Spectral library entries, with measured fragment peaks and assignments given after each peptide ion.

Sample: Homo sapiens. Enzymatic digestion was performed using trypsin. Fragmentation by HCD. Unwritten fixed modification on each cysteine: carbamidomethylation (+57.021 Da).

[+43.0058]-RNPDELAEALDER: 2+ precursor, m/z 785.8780
(101.071 25)
(102.055 27) [immonium E]
(110.072 45)
(112.087 19) [immonium R-17]
(115.087 21)
(120.081 51)
(129.102 86)
(130.086 27)
(136.062 34)
(136.076 50)
(147.113 60)
(158.092 20) [y1-17]
(173.128 31)
(175.119 148) [y1]
(200.115 45) [b1]
(201.123 43)
(215.140 26)
(226.117 23)
(249.098 26)
(267.109 27)
(287.135 20) [y2-17]
(304.161 607) [y2]
(314.155 28) [b2]
(338.148 20)
(342.130 26) [PDE internal]
(348.071 38)
(373.209 26)
(413.214 21)
(439.102 35)
(483.227 23)
(509.212 40) [b4-17]
(526.237 67) [b4]
(603.310 61) [y5]
(618.825 23)
(635.351 39)
(638.248 26) [b5-17]
(655.280 20) [b5]
(732.356 23) [y6]
(755.861 19)
(756.358 26)
(764.373 351)
(777.362 999) [p-17(2+)]
(803.393 39) [y7]
(827.412 18)
(839.401 19) [b7]
(841.385 25)
(913.530 30)
(916.478 45) [y8]
(926.508 20)
(948.554 17)
(951.412 26) [b8-17]
(968.445 33) [b8]
(993.568 26)
(1039.477 19) [b9]
(1045.513 87) [y9]
(1117.594 18)
(1118.580 20)
(1152.576 19) [b10]
(1224.580 58)
(1225.600 34)
(1250.565 181) [b11-17]
(1257.599 44) [y11]
(1267.589 119) [b11]
(1371.642 23) [y12]
Conf.: 0.99